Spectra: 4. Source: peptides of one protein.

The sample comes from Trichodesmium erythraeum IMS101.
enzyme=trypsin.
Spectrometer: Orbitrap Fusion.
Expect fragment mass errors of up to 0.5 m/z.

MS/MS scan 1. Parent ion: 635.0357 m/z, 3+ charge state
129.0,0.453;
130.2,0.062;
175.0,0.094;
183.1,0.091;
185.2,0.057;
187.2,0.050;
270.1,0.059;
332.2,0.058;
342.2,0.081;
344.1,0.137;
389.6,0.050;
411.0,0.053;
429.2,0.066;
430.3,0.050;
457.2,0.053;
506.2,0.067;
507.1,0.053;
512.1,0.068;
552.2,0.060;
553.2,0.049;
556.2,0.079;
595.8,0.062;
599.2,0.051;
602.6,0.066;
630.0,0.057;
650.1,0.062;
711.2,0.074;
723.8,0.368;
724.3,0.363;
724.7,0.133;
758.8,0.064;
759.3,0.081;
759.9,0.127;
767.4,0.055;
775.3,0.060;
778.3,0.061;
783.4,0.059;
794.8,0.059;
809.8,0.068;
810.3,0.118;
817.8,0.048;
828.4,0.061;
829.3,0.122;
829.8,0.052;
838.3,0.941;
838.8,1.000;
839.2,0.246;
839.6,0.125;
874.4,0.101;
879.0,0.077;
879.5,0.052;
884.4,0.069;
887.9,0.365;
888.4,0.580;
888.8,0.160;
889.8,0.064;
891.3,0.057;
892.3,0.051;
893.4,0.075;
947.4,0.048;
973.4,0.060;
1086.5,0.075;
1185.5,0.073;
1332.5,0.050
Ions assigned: 175.0 is y1 +R; 332.2 is y5^2; 723.8 is y12^2; 759.9 is y13^2 +A; 810.3 is y14^2 +T; 838.8 is y15^2 +G; 888.4 is y16^2 +V; 775.3 is y6-17; 874.4 is y7-17; 829.3 is y15-18^2; 342.2 is b7-18^2
Rank 1: KVGTAPFVLVVEAFNRR 99%

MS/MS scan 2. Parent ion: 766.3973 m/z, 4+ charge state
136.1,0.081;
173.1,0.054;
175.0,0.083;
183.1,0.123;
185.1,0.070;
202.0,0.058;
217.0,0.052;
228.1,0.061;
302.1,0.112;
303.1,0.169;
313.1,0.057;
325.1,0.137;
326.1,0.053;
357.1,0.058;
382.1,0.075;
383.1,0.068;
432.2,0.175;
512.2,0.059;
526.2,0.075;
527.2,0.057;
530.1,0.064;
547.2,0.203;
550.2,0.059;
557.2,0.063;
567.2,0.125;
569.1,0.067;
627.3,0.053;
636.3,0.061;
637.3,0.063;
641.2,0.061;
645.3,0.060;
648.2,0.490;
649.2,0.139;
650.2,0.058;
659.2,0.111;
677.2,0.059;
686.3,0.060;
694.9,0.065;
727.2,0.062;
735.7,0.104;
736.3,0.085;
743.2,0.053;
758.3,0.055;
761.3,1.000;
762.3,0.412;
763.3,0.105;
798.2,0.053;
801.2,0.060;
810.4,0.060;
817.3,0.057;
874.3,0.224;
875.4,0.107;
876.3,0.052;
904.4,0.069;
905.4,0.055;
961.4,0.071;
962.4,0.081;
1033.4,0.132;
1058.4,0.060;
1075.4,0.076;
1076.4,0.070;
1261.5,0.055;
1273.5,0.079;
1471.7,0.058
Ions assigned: 175.0 is y1 +R; 303.1 is y2 +Q; 432.2 is y3 +E; 547.2 is y4 +D; 648.2 is y5 +T; 325.1 is y5^2; 761.3 is y6 +L; 874.3 is y7 +I; 961.4 is y8 +S; 1075.4 is y9 +N; 1273.5 is y11 +PT; 694.9 is y12^2 +D; 173.1 is b2 +AT; 743.2 is y6-18; 1058.4 is y9-17; 302.1 is b3-18; 512.2 is b5-18; 627.3 is b6-17; 136.1 is immonium Y; 649.2 is y5 M+1; 762.3 is y6 M+1; 875.4 is y7 M+1
Rank 1: ATFPINIESYKPLSLDPTNSILTDEQR 99%

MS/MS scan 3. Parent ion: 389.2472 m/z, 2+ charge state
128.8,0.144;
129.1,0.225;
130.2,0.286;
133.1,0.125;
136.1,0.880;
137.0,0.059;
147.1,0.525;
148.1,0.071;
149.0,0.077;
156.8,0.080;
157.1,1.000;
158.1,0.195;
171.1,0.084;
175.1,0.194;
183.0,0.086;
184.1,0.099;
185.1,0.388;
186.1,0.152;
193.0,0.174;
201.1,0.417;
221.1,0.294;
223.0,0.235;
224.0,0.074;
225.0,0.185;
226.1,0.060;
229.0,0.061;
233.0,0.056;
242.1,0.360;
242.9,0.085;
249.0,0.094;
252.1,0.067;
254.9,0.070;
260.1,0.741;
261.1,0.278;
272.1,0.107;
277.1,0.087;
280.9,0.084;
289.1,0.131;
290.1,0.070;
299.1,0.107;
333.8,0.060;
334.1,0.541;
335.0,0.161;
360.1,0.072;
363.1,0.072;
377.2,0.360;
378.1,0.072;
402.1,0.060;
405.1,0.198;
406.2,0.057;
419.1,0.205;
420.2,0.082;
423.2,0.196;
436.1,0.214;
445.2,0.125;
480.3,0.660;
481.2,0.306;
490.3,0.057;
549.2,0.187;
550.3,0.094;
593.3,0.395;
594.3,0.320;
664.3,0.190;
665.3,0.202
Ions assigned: 147.1 is y1 +K; 260.1 is y2 +L; 423.2 is y3 +Y; 480.3 is y4 +G; 593.3 is y5 +I; 664.3 is y6 +A; 185.1 is b2 +LA; 242.1 is y2-18; 157.1 is a2; 490.3 is a5; 136.1 is immonium Y
Rank 1: LAIGYLK 99%

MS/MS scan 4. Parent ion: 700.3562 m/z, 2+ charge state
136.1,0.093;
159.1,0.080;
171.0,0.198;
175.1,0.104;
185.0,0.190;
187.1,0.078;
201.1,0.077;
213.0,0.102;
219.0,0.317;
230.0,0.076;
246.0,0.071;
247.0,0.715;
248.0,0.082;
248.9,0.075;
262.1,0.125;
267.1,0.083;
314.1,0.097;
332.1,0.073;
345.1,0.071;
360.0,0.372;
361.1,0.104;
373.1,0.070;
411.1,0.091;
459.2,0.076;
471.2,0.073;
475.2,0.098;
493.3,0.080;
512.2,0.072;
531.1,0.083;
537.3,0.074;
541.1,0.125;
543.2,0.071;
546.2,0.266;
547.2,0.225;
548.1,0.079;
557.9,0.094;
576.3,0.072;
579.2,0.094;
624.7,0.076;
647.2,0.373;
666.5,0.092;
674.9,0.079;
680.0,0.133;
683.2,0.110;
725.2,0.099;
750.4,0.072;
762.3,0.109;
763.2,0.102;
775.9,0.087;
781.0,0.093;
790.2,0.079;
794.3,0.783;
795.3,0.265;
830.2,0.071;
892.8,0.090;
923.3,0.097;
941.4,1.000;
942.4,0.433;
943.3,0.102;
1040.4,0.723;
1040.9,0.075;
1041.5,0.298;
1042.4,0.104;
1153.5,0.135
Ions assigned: 175.1 is y1 +R; 246.0 is y2 +A; 475.2 is y5 +TGA; 546.2 is y6 +A; 647.2 is y7 +T; 794.3 is y8 +F; 941.4 is y9 +F; 471.2 is y9^2; 1040.4 is y10 +V; 1153.5 is y11 +I; 247.0 is b2 +DM; 360.0 is b3 +I; 459.2 is b4 +V; 923.3 is y9-18; 219.0 is a2; 332.1 is a3; 361.1 is b3 M+1; 795.3 is y8 M+1; 942.4 is y9 M+1
Rank 1: DMIVFFTATGAAR 99%

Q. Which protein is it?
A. Transketolase-like (Tery_0721, Q118C1).

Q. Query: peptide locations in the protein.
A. ATFPINIESYKPLSLDPTNSILTDEQR (6-32), DMIVFFTATGAAR (44-56), LAIGYLK (281-287), KVGTAPFVLVVEAFNRR (564-580).

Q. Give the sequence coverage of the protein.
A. 64 of 636 residues covered (10%).